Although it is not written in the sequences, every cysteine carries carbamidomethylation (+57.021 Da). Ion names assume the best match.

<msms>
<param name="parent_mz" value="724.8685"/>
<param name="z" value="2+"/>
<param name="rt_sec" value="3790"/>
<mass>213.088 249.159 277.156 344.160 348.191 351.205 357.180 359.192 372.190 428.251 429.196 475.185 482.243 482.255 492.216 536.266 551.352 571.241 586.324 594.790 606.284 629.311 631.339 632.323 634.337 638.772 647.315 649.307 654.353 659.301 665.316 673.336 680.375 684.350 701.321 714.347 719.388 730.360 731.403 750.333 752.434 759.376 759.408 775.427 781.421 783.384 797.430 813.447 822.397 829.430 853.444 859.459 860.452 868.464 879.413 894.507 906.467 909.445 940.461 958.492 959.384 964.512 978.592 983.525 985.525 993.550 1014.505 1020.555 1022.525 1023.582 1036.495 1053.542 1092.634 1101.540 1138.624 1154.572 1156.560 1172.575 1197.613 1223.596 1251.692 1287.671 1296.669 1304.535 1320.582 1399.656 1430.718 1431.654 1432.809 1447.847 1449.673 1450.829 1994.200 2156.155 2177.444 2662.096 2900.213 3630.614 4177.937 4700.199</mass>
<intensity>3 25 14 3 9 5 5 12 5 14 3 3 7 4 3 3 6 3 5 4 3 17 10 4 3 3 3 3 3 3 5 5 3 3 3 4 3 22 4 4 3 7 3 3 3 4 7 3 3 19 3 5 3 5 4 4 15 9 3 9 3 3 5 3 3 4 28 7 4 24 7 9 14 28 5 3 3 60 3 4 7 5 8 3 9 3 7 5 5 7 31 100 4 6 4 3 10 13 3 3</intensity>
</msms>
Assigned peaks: y(11) (1172.575), y(10) (1101.540), y(9) (1014.505), a(2) (249.159), y(6) (730.360), y(7) (829.430), y(5) (629.311), b(2) (277.156), b(3) (348.191), y(4) (482.243), internal-SGQV (372.190), y(3) (351.205), y(8)-NH3 (940.461), y(11)-H2O (1154.572), y(12)-H2O^2+ (634.337)
Top hit: YIASGQVTFMGFK [near certain, 99%]
Formula: C68H101N15O18S
Calculated monoisotopic mass: 1447.7170 Da
Share of listed intensity explained: 30%
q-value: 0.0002
Neutral mass: 1447.722 Da
Stretches of unproven order: Y1-I2, G5-Q6, G11-K13

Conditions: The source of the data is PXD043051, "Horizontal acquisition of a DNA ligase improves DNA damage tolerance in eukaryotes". Sampled organism(s): Adineta vaga. Experimental condition: material: whole animal soluble protein extract. The peptides result from digestion with trypsin. Spectra were acquired on timsTOF Pro.